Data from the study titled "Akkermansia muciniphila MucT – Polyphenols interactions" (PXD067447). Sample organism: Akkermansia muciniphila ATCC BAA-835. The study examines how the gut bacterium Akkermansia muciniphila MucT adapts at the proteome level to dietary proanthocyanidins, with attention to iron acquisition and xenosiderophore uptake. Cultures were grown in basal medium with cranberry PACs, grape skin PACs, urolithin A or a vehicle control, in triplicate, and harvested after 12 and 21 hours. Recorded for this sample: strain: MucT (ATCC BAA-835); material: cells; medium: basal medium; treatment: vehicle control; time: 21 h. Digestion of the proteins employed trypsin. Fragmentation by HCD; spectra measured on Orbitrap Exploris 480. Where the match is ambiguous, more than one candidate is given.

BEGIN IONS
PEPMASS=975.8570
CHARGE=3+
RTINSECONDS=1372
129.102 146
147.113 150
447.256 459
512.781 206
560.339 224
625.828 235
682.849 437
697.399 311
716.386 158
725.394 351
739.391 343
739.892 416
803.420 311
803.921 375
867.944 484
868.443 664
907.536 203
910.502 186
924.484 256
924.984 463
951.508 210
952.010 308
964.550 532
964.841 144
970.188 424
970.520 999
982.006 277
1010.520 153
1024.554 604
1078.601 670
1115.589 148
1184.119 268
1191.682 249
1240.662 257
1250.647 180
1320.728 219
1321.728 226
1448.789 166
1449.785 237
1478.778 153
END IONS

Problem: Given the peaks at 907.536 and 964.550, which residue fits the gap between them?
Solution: The interval measures 57.014 and matches glycine (G), residue mass 57.021.

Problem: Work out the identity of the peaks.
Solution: 147.113 (y1), 447.256 (y4), 560.339 (y5), 697.399 (y6), 907.536 (y8), 964.550 (y9), 1078.601 (y10), 1191.682 (y11), 1320.728 (y12), 1448.789 (y13), 951.508 (y18(2+)), 910.502 (b8), 1024.554 (b9), 512.781 (b9(2+)), 1250.647 (b11), 625.828 (b11(2+)), 682.849 (b13(2+)), 739.391 (b14(2+)), 803.420 (b15(2+)), 867.944 (b16(2+)), 924.484 (b17(2+)), 129.102 (y1-18), 716.386 (y13-17(2+)), 970.188 (precursor-17(3+)), 739.892 (b14(2+) M+1), 803.921 (b15(2+) M+1), 868.443 (b16(2+) M+1), 924.984 (b17(2+) M+1), 952.010 (y18(2+) M+1), 970.520 (precursor-17(3+) M+1), 1321.728 (y12 M+1), 1449.785 (y13 M+1)

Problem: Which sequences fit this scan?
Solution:
- KAVRPTEQNPEGGIQEINGPIHISNVK	99%

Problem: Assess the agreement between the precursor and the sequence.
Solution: Against the calculated m/z of 975.8562, the error is +0.8 ppm.